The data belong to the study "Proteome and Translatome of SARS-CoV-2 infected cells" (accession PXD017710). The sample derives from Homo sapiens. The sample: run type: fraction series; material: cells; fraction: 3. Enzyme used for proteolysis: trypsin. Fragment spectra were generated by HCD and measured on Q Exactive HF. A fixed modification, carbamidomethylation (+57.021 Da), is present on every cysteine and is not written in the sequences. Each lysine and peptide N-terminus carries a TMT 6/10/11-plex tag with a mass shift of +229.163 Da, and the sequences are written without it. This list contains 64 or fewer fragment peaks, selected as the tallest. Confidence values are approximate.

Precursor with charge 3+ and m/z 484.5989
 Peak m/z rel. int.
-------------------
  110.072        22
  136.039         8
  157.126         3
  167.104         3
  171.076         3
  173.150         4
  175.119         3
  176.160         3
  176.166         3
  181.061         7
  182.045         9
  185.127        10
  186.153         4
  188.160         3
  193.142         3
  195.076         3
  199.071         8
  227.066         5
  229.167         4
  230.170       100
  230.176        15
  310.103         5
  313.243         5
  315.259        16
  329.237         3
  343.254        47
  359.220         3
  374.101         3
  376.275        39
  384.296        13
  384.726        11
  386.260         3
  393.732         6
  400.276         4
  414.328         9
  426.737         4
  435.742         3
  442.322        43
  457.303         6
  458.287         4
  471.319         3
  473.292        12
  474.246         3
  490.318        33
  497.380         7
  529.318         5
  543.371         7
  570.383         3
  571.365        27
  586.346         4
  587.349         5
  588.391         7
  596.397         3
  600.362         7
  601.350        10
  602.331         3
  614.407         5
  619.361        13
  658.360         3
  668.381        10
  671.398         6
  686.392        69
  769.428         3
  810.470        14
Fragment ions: y1 at 376.275; y2 at 490.318; y3 at 619.361; b1 at 343.254; b2 at 442.322; b3 at 571.365; b4 at 686.392; y2-NH3 at 473.292; y3-H2O at 601.350; y3-NH3 at 602.331; b4-H2O at 668.381; b5-CH4SO at 769.428; a1 at 315.259; a2 at 414.328; a3 at 543.371; cleaved tag at 230.170
Leading candidate: LVEDM[Oxidation]ENK
Assignment confidence: near certain
Formula: C56[13C]8H108N12[15N]2O21S; Calculated monoisotopic mass: 1450.7743 Da; Precursor error: +0.4 ppm; Explained intensity: 62%; Bond coverage: 7 of 7; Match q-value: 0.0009; Protein: F-actin-capping protein subunit beta (CAPZB, P47756); Organism: Homo sapiens; Order not fixed by the main ion series: none